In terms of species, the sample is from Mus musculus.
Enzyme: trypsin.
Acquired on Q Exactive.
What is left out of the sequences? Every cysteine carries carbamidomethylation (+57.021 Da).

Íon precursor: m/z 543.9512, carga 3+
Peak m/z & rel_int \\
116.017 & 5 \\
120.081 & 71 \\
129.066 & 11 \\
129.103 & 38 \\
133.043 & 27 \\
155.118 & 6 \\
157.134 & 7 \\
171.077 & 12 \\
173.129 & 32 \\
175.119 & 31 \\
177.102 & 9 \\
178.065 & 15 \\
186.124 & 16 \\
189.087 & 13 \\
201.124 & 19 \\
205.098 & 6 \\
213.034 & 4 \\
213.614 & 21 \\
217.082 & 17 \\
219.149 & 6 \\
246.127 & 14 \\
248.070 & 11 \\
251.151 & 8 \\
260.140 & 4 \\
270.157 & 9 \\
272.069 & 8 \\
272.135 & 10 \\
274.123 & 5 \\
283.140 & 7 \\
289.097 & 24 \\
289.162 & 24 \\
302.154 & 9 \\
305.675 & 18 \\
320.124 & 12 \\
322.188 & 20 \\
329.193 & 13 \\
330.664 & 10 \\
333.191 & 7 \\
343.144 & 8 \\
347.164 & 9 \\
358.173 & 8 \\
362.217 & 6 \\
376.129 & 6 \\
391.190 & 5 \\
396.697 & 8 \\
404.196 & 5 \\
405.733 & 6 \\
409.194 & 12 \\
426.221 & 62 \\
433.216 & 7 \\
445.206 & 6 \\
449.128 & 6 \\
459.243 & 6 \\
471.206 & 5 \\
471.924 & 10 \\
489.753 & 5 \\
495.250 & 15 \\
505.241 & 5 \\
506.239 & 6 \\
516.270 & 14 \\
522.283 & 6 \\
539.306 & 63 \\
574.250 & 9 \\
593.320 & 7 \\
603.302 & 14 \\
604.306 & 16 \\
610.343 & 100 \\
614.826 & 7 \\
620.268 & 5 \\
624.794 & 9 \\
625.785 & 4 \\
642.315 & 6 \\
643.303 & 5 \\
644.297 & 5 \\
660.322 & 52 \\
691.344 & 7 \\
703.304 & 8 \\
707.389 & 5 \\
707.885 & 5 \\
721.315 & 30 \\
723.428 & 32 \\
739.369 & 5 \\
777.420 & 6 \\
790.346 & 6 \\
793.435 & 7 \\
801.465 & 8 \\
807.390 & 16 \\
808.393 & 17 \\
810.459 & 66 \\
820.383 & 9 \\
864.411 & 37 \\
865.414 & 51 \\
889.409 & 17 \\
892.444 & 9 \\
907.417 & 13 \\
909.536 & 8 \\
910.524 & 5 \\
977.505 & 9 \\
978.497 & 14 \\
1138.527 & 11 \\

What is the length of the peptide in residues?
Length: 15 residues.

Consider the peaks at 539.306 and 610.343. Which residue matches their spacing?
They sit 71.037 apart, and that matches alanine (A) (residue mass 71.037).

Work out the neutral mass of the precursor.
1628.832 Da, from (m/z − 1.00728) × 3.

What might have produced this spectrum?
TDGKGDFVSLALHNR
Reliability: 99%
Other candidates: n/a

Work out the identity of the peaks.
| m/z | ion |
|---|---|
| 610.343 | y5 |
| 120.081 | immonium F |
| 810.459 | y7 |
| 539.306 | y4 |
| 426.221 | y3 |
| 173.129 | int. SL-CO |
| 723.428 | y6 |
| 175.119 | y1 |
| 721.315 | b7 |
| 289.162 | y2 |
| 213.614 | y3 2+ |
| 322.188 | int. ALH |
| 201.124 | int. SL |
| 305.675 | y5 2+ |
| 889.409 | b9-H2O |
| 217.082 | b2 |
| 186.124 | int. GK |
| 907.417 | b9 |
| 189.087 | a2 |
| 320.124 | int. GDF |
| 409.194 | y3-NH3 |
| 272.135 | y2-NH3 |
| 471.924 | y13 3+ |
| 574.250 | b6 |
| 820.383 | b8 |
| 270.157 | y4 2+ |
| 703.304 | b7-H2O |
| 909.536 | y8 |
| 358.173 | int. DGKG |
| 251.151 | int. LH |
| 593.320 | y5-NH3 |
| 614.826 | y11 2+ |
| 793.435 | y7-NH3 |
| 405.733 | y7 2+ |
| 445.206 | b9-H2O 2+ |
| 522.283 | y4-NH3 |
| 362.217 | y6 2+ |
| 707.885 | y13 2+ isotope |
| 707.389 | y13 2+ |